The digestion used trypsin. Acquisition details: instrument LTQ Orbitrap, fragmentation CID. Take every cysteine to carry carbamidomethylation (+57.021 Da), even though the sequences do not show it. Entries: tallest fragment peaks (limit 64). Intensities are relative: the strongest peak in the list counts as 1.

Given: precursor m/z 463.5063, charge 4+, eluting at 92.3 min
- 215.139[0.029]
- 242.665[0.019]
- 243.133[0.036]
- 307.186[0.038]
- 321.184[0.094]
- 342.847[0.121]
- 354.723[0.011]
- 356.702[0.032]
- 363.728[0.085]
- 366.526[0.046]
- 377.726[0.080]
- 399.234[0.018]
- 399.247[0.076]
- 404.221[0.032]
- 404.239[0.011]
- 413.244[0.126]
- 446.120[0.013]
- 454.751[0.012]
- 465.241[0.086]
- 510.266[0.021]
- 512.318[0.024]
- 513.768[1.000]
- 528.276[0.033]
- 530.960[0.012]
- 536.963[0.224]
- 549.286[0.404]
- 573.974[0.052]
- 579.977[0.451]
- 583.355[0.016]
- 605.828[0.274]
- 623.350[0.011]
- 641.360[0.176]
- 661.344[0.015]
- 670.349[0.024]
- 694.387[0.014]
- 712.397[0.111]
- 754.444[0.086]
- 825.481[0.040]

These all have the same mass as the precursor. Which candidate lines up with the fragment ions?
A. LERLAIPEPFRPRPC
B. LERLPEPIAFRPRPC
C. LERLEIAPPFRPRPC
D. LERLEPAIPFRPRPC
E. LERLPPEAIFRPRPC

Choice C, LERLEIAPPFRPRPC.

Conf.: 99%
Annotation: a2 at 215.139; b2 at 243.133; b5++ at 321.184; y8+++ at 342.847; y9+++ at 366.526; b6++ at 377.726; b3 at 399.234; y10+++ at 404.221; b7-H2O++ at 404.239; b7++ at 413.244; y7++ at 465.241; b4 at 512.318; y8++ at 513.768; internal ERLE at 528.276; y13+++ at 536.963; y9++ at 549.286; y14+++ at 579.977; y10++ at 605.828; b5-H2O at 623.350; b5 at 641.360; y11-H2O++ at 661.344; y11++ at 670.349; b6 at 754.444; b7 at 825.481